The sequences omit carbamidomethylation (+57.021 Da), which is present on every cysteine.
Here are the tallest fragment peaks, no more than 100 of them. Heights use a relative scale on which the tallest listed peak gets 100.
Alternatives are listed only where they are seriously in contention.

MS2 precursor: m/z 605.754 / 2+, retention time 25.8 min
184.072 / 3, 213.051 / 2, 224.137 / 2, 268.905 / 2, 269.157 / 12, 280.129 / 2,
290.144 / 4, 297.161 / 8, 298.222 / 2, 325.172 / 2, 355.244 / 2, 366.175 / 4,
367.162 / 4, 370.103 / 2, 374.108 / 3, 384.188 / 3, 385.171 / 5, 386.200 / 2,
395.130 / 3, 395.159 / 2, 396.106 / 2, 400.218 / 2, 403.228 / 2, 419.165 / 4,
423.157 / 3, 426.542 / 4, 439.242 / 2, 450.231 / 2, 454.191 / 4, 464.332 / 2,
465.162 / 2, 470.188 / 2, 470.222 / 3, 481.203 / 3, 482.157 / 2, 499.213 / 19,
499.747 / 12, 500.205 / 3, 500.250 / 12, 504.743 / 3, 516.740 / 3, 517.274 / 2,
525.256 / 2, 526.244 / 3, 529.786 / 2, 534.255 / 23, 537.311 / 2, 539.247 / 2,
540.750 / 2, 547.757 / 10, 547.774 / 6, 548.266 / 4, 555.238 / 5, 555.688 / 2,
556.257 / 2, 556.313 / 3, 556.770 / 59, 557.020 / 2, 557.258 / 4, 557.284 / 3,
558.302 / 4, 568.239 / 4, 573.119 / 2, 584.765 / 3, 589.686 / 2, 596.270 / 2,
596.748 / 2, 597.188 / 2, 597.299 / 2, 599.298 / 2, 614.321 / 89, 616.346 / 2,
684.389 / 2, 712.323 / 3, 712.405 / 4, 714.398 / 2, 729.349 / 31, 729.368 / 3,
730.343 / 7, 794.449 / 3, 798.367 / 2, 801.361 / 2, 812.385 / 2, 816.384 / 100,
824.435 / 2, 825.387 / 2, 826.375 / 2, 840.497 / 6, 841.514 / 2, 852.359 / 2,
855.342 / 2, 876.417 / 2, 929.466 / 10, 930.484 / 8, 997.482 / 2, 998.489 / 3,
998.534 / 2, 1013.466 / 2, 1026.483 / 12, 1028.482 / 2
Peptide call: NS(+79.97)LSDPNIDR
Chance of being right: 99%
Modified residues: phosphorylation on S2; Chemical formula: C45H76N15O22P; Calculated mass: 1209.5027 Da; Matched intensity: 58%; Bonds covered: 7 of 9; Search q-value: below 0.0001; From protein: Rho GTPase-activating protein 35 (ARHGAP35, Q9NRY4); Protein positions: 588-597; Residues whose order the peaks leave open: N1-S2, D9-R10
Explained peaks: 184.072 = b2-H3PO4 | 290.144 = y2 | 384.188 = b4-H3PO4 | 386.200 = y3-NH3 | 395.130 = b3 | 403.228 = y3 | 482.157 = b4 | 499.213 = b5-H3PO4 | 499.747 = y9-H3PO4++ | 500.250 = y9-H3PO4++ iso1 | 517.274 = y4 | 556.770 = precursor-H3PO4++ | 596.270 = b6-H3PO4 | 596.748 = precursor-H2O++ | 597.188 = b5 | 597.299 = y5-NH3 | 614.321 = y5 | 712.323 = y6-NH3 | 729.349 = y6 | 798.367 = y7-H2O | 816.384 = y7 | 929.466 = y8 | 998.489 = y9-H3PO4

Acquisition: Sample origin: Homo sapiens. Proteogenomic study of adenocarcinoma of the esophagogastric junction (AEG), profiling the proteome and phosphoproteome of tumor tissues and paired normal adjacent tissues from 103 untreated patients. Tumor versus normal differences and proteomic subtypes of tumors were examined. Digestion of the proteins employed trypsin. Which instrument? autoflex.